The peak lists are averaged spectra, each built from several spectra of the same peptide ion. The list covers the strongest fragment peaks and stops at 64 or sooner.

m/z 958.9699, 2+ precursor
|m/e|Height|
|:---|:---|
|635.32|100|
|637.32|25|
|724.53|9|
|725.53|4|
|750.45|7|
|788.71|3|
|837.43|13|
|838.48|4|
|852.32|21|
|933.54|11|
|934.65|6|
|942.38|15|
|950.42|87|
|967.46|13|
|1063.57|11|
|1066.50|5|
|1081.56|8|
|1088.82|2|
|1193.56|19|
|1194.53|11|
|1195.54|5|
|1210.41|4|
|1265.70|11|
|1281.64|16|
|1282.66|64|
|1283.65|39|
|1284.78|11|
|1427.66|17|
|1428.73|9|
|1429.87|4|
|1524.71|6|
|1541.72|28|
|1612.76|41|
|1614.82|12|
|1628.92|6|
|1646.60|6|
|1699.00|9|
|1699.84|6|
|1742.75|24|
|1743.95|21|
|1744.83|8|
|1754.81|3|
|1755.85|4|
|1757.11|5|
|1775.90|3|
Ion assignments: 635.32 = y5; 750.45 = y6 +D; 837.43 = y7 +S; 950.42 = y8 +L; 1193.56 = y11 +GAD; 1427.66 = y13 +FS; 1541.72 = y14 +N; 637.32 = b3 +(+304.21)-ANF; 724.53 = b4 +S; 852.32 = b6 +GA; 967.46 = b7 +D; 1282.66 = b10 +LSD; 1742.75 = b14; 933.54 = y8-NH3; 1524.71 = y14-NH3; 1063.57 = b8-NH3; 725.53 = b4 isotope; 838.48 = y7 isotope; 934.65 = y8-NH3 isotope; 1194.53 = y11 isotope; 1283.65 = b10 isotope; 1428.73 = y13 isotope
Potential peptides:
1. (+304.21)-ANFSGADLSDTLMDR	99%
PTMs: an iTRAQ 8-plex tag on the N-terminus
Elemental formula: C73[13C]7H129N22[15N]O29S
Theoretical neutral mass: 1915.9252 Da
From protein: Thylakoid lumenal protein TL20.3, chloroplastic (TL20.3, Q8H1Q1)
Position in protein: 159-173

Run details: Taxon: Arabidopsis thaliana. How were the ions fragmented? By CID. Fragment masses are of low resolution, good to about 0.5 m/z.